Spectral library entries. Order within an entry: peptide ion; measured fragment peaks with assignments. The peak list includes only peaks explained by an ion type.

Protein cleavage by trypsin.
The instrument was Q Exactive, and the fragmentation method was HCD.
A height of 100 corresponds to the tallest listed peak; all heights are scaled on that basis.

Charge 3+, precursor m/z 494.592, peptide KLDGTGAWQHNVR
101.071 [26] = immonium Q
110.071 [31] = immonium H
159.076 [13] = int. GT
159.092 [100] = immonium W
175.119 [56] = y1
230.113 [10] = int. TGA
263.148 [13] = y4²⁺
274.187 [19] = y2
318.664 [11] = y5-NH3²⁺
388.230 [43] = y3
420.219 [11] = y6²⁺
484.245 [21] = y8²⁺
525.289 [98] = y4
563.281 [27] = y10²⁺
615.343 [17] = a7
636.320 [22] = y5-NH3
643.342 [26] = b7
653.347 [77] = y5
677.338 [14] = y12²⁺
839.429 [52] = y6
910.463 [15] = y7
967.488 [27] = y8
Match confidence: 99%

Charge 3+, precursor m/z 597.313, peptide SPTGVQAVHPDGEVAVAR
101.071 [20] = immonium Q
110.071 [23] = immonium H
157.097 [39] = a2
175.119 [19] = y1
185.092 [35] = b2
299.171 [16] = int. VQA
356.191 [19] = int. GVQA
457.238 [16] = y9²⁺
515.328 [13] = y5
525.770 [14] = y10²⁺
568.299 [15] = y17³⁺
666.337 [20] = y13-NH3²⁺
674.851 [17] = y13²⁺
701.391 [23] = y7
752.896 [17] = y15²⁺
803.420 [26] = y16²⁺
913.472 [100] = y9
1050.531 [40] = y10
1149.596 [15] = y11
Match confidence: 99%

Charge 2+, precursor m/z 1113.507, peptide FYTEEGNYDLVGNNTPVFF
120.081 [57] = immonium F
136.076 [17] = immonium Y
166.086 [10] = y1
169.134 [46] = int. PV-CO
197.129 [59] = int. PV
216.098 [4] = int. NT
231.098 [4] = int. TE
283.145 [15] = a2
298.176 [9] = int. TPV
311.140 [16] = b2
313.155 [100] = y2
344.197 [46] = int. PVF
360.140 [4] = int. TEE
387.165 [16] = int. GNNT
394.176 [4] = b3-H2O
412.188 [9] = b3
445.246 [4] = int. TPVF
509.277 [88] = y4
523.218 [5] = b4-H2O
610.327 [14] = y5
652.264 [4] = b5-H2O
670.273 [4] = b5
824.316 [3] = b7-NH3
841.345 [8] = b7
877.417 [4] = y8-H2O
878.412 [5] = y8-NH3
895.432 [8] = y8
987.389 [11] = b8-NH3
1101.432 [4] = b9-H2O
1119.427 [9] = b9
1215.482 [5] = b10-NH3
1232.521 [4] = b10
1313.576 [5] = b11-H2O
1314.562 [5] = b11-NH3
1331.596 [9] = b11
Match confidence: 99%

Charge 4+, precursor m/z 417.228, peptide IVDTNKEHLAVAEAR
158.092 [9] = y1-NH3
175.119 [32] = y1
185.165 [65] = a2
187.107 [14] = int. VD-CO
213.160 [18] = b2
215.103 [21] = int. VD
246.156 [94] = y2
258.145 [15] = int. KE
375.193 [37] = y3
446.235 [94] = y4
469.242 [24] = b8²⁺
485.249 [11] = y13³⁺
485.586 [12] = y13³⁺ 13C
518.275 [13] = y14³⁺
518.609 [19] = y14³⁺ 13C
525.775 [10] = b9²⁺
545.304 [83] = y5
561.299 [8] = b10²⁺
562.314 [9] = y10²⁺
616.341 [100] = y6
619.337 [11] = y11²⁺
669.859 [21] = y12²⁺
718.369 [8] = y13-H2O²⁺
718.864 [11] = y13-NH3²⁺
727.376 [25] = y13²⁺
729.427 [31] = y7
866.489 [20] = y8
995.529 [12] = y9
Match confidence: 99%